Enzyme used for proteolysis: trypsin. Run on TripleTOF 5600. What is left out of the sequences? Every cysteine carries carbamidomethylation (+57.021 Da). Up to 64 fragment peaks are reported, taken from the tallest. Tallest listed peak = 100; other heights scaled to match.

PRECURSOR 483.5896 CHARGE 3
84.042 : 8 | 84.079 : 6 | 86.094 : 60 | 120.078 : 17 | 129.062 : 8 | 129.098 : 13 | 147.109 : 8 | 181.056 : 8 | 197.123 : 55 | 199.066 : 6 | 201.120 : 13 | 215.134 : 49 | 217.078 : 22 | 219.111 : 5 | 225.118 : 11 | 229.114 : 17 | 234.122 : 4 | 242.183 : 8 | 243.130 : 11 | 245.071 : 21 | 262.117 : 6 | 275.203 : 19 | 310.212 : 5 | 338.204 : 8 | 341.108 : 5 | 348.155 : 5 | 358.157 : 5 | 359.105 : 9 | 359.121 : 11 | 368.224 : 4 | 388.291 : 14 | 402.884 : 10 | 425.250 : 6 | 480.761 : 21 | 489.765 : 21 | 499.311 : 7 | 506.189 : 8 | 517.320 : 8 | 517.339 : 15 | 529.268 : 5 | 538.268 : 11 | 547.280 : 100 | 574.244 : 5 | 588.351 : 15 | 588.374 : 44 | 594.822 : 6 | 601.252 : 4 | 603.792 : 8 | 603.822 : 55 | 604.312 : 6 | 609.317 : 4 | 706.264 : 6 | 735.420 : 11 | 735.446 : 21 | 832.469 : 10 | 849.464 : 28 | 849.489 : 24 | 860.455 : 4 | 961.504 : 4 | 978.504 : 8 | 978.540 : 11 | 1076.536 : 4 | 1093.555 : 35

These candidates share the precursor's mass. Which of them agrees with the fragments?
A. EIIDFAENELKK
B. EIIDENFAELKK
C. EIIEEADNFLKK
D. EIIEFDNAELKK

Option B: EIIDENFAELKK.

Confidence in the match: 99%
Peak annotations:
- imm L/I, 86.094
- imm F, 120.078
- internal-NF-CO, 234.122
- b(2), 243.130
- internal-NF, 262.117
- y(2), 275.203
- b(3)-H2O, 338.204
- internal-DEN-H2O, 341.108
- internal-FAE, 348.155
- internal-DEN, 359.121
- y(6)²⁺, 368.224
- y(3), 388.291
- y(10)³⁺, 402.884
- y(7)²⁺, 425.250
- y(8)-H2O²⁺, 480.761
- y(8)²⁺, 489.765
- internal-DENF, 506.189
- y(4), 517.339
- y(9)-H2O²⁺, 538.268
- y(9)²⁺, 547.280
- y(5), 588.374
- y(10)-H2O²⁺, 594.822
- y(10)²⁺, 603.822
- y(6), 735.446
- y(7)-NH3, 832.469
- y(7), 849.489
- y(8)-NH3, 961.504
- y(8), 978.540
- y(9)-NH3, 1076.536
- y(9), 1093.555